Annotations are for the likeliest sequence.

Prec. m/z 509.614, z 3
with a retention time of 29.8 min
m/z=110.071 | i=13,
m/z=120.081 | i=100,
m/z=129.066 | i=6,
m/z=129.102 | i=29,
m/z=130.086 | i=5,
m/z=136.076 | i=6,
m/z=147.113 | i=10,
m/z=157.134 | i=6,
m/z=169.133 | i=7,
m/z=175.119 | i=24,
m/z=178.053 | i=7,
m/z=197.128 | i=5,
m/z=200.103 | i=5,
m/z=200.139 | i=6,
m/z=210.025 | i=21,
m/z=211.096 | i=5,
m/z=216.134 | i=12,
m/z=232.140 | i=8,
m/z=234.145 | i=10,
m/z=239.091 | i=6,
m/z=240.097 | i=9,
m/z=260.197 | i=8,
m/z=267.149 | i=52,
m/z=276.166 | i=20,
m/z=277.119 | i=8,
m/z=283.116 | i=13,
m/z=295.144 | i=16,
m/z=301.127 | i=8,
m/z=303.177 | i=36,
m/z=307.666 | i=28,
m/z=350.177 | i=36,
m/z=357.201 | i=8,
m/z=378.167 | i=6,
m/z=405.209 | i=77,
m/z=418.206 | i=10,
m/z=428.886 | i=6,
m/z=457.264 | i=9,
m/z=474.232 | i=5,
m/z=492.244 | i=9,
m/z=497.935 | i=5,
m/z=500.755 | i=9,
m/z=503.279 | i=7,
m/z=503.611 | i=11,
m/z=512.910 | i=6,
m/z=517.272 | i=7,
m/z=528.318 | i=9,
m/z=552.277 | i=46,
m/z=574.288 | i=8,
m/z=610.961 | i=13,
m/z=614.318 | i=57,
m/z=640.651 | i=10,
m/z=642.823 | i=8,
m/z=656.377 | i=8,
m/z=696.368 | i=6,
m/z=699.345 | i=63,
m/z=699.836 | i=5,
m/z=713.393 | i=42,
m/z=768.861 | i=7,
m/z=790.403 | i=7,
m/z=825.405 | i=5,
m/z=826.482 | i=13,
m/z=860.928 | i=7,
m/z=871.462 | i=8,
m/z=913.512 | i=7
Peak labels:
- 175.119: y1 +R
- 303.177: y2 +Q
- 418.206: y3 +D
- 517.272: y4 +V
- 614.318: y5 +P
- 307.666: y5 2+
- 871.462: y8 +GLS
- 528.318: b5
- 656.377: b6 +Q
- 713.393: b7 +G
- 357.201: b7 2+
- 826.482: b8 +L
- 913.512: b9 +S
- 457.264: b9 2+
- 696.368: b7-NH3
- 503.611: precursor-H2O 3+
Possible peptides:
* KGK[Acetyl]TAQGLSPVDQR - 60%
* K[Acetyl]GKTAQGLSPVDQR - 5%
The fragments leave the site open.

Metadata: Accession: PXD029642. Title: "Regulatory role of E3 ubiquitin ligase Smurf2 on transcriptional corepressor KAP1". The analysed material came from Homo sapiens. Sample details: strain: HEK293T; material: cells; genotype: FLAG-KAP1 overexpression. Proteins were subjected to digestion with trypsin. Recorded with HCD fragmentation (instrument: Q Exactive).